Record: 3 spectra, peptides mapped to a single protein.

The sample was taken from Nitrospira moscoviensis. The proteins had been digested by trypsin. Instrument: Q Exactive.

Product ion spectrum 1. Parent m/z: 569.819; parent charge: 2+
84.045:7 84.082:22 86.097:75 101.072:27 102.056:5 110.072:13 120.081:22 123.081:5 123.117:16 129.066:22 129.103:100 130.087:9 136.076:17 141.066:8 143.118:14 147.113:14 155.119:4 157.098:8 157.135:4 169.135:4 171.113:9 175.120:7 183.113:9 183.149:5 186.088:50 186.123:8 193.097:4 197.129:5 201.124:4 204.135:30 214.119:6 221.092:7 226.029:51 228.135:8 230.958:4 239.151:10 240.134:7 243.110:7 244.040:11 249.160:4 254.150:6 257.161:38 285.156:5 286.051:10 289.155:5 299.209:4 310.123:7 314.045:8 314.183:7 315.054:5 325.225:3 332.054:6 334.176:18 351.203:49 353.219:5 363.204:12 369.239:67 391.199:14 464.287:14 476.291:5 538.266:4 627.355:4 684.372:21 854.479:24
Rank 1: GAGVGIGYIFGK
Match probability: 0.99
Lower-ranked matches: none found
Peak assignments:
84.045 7 ?
84.082 22 K-NH3 immonium
86.097 75 L/I immonium
101.072 27 a2
102.056 5 ?
110.072 13 ?
120.081 22 F immonium
123.081 5 ?
123.117 16 ?
129.066 22 b2
129.103 100 y1-H2O
130.087 9 y1-NH3
136.076 17 Y immonium
141.066 8 ?
143.118 14 int. GI-CO
147.113 14 y1
155.119 4 ?
157.098 8 int. GV
157.135 4 ?
169.135 4 ?
171.113 9 int. GI
175.120 7 ?
183.113 9 ?
183.149 5 ?
186.088 50 b3
186.123 8 y2-H2O
193.097 4 int. GY-CO
197.129 5 ?
201.124 4 ?
204.135 30 y2
214.119 6 int. GVG
221.092 7 int. GY
226.029 51 ?
228.135 8 int. AGV
230.958 4 ?
239.151 10 ?
240.134 7 ?
243.110 7 ?
244.040 11 ?
249.160 4 ?
254.150 6 ?
257.161 38 a4
285.156 5 b4
286.051 10 ?
289.155 5 ?
299.209 4 ?
310.123 7 ?
314.045 8 ?
314.183 7 ?
315.054 5 ?
325.225 3 ?
332.054 6 ?
334.176 18 y3-NH3
351.203 49 y3
353.219 5 ?
363.204 12 ?
369.239 67 ?
391.199 14 int. GIGY
464.287 14 y4
476.291 5 ?
538.266 4 ?
627.355 4 y5
684.372 21 y6
854.479 24 y8

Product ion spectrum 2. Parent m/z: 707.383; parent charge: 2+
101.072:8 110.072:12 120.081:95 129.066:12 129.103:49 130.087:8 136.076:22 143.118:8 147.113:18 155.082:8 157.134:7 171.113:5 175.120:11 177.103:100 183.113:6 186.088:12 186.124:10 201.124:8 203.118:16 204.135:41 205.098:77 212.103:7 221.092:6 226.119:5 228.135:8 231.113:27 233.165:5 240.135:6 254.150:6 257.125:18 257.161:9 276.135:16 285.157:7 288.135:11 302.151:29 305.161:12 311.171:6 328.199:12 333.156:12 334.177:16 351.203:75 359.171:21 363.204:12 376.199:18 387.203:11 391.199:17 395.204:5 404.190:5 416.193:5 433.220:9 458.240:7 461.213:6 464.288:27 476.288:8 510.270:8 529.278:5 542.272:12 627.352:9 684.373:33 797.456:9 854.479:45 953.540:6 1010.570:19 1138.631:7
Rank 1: GFAGAGVGIGYIFGK
Match probability: 0.99
Lower-ranked matches: none found
Peak assignments:
101.072 8 int. AG-CO
110.072 12 ?
120.081 95 F immonium
129.066 12 int. AG
129.103 49 y1-H2O
130.087 8 y1-NH3
136.076 22 Y immonium
143.118 8 int. GI-CO
147.113 18 y1
155.082 8 ?
157.134 7 ?
171.113 5 int. GI
175.120 11 ?
177.103 100 a2
183.113 6 ?
186.088 12 int. GAG
186.124 10 y2-H2O
201.124 8 ?
203.118 16 ?
204.135 41 y2
205.098 77 b2
212.103 7 ?
221.092 6 int. GY
226.119 5 ?
228.135 8 int. AGV
231.113 27 ?
233.165 5 ?
240.135 6 ?
254.150 6 ?
257.125 18 int. AGAG
257.161 9 ?
276.135 16 b3
285.157 7 int. GAGV
288.135 11 ?
302.151 29 ?
305.161 12 a4
311.171 6 ?
328.199 12 ?
333.156 12 b4
334.177 16 y3-NH3
351.203 75 y3
359.171 21 ?
363.204 12 ?
376.199 18 a5
387.203 11 ?
391.199 17 int. GIGY
395.204 5 ?
404.190 5 b5
416.193 5 ?
433.220 9 a6
458.240 7 ?
461.213 6 b6
464.288 27 y4
476.288 8 ?
510.270 8 ?
529.278 5 ?
542.272 12 b7-H2O
627.352 9 y5
684.373 33 y6
797.456 9 y7
854.479 45 y8
953.540 6 y9
1010.570 19 y10
1138.631 7 y12

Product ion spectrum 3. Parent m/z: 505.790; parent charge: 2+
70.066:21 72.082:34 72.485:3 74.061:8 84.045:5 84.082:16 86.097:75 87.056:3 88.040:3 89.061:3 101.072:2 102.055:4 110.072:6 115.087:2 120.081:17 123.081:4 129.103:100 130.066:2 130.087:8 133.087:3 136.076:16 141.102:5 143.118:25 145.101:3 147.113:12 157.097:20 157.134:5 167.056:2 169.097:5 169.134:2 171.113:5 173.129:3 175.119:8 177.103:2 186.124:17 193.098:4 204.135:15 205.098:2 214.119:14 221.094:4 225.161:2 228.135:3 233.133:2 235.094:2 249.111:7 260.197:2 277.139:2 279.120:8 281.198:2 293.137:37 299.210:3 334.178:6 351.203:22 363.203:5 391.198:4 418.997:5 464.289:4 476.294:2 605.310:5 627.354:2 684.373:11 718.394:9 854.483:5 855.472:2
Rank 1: GVGIGYIFGK
Match probability: 0.99
Lower-ranked matches: none found
Peak assignments:
70.066 21 ?
72.082 34 V immonium
72.485 3 ?
74.061 8 ?
84.045 5 ?
84.082 16 K-NH3 immonium
86.097 75 L/I immonium
87.056 3 ?
88.040 3 ?
89.061 3 ?
101.072 2 ?
102.055 4 ?
110.072 6 ?
115.087 2 ?
120.081 17 F immonium
123.081 4 ?
129.103 100 a2
130.066 2 ?
130.087 8 y1-NH3
133.087 3 ?
136.076 16 Y immonium
141.102 5 ?
143.118 25 int. GI-CO
145.101 3 ?
147.113 12 y1
157.097 20 b2
157.134 5 ?
167.056 2 ?
169.097 5 ?
169.134 2 ?
171.113 5 int. GI
173.129 3 ?
175.119 8 ?
177.103 2 int. FG-CO
186.124 17 a3
193.098 4 int. GY-CO
204.135 15 y2
205.098 2 int. FG
214.119 14 b3
221.094 4 int. GY
225.161 2 ?
228.135 3 int. GIG
233.133 2 ?
235.094 2 ?
249.111 7 ?
260.197 2 ?
277.139 2 ?
279.120 8 ?
281.198 2 ?
293.137 37 ?
299.210 3 ?
334.178 6 y3-NH3
351.203 22 y3
363.203 5 ?
391.198 4 int. GIGY
418.997 5 ?
464.289 4 y4
476.294 2 ?
605.310 5 ?
627.354 2 y5
684.373 11 y6
718.394 9 ?
854.483 5 y8
855.472 2 ?

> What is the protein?
ATP synthase subunit c (atpE, A0A0K2GHY7).

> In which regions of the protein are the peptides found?
GFAGAGVGIGYIFGK (7-21), GAGVGIGYIFGK (10-21), GVGIGYIFGK (12-21).

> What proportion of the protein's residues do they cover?
Of 66 residues, they cover 15 (23%).